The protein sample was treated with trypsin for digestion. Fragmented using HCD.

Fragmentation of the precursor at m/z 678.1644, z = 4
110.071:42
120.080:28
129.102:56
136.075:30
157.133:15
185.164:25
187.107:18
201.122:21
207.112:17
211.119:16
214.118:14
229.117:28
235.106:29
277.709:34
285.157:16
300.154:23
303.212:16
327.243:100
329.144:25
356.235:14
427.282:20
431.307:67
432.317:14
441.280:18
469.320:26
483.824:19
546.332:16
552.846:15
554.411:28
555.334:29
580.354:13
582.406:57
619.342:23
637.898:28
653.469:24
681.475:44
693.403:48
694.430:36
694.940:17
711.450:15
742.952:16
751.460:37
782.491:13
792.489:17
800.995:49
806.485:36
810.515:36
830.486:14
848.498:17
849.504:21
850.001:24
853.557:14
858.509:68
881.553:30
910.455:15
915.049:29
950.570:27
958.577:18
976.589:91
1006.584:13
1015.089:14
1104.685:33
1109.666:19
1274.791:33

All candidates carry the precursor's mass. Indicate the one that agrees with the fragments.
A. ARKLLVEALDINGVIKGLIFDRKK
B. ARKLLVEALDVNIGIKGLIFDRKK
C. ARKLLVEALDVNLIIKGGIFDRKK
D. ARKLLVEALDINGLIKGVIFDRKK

The answer is B, ARKLLVEALDVNIGIKGLIFDRKK. How many b and y ions match? 21 for A, 24 for B, 22 for C and 18 for D.

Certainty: secure, 98%
Fragment assignments:
- 976.589: y8
- 858.509: y15^2+
- 431.307: y3
- 582.406: b5
- 129.102: y1-18
- 800.995: y14^2+
- 693.403: y5
- 681.475: b6
- 751.460: y13^2+
- 806.485: y6
- 810.515: b7
- 1104.685: y9
- 1274.791: y11
- 881.553: b8
- 555.334: b10^2+
- 915.049: y16^2+
- 229.117: VE internal
- 637.898: y11^2+
- 554.411: a5
- 120.080: imm F
- 950.570: y17^2+
- 469.320: b4
- 329.144: DVN internal
- 850.001: y15-17^2+
- 300.154: VEA internal
- 201.122: VE-28 internal
- 849.504: y15-18^2+
- 1109.666: b10
- 441.280: b8^2+
- 958.577: y8-18
- 792.489: y14-17^2+
- 211.119: b2-17
- 546.332: y4
- 742.952: y13-17^2+
- 552.846: y9^2+
- 853.557: a8
- 356.235: b3
- 214.118: VN internal
- 1015.089: y18^2+
- 1006.584: y18-17^2+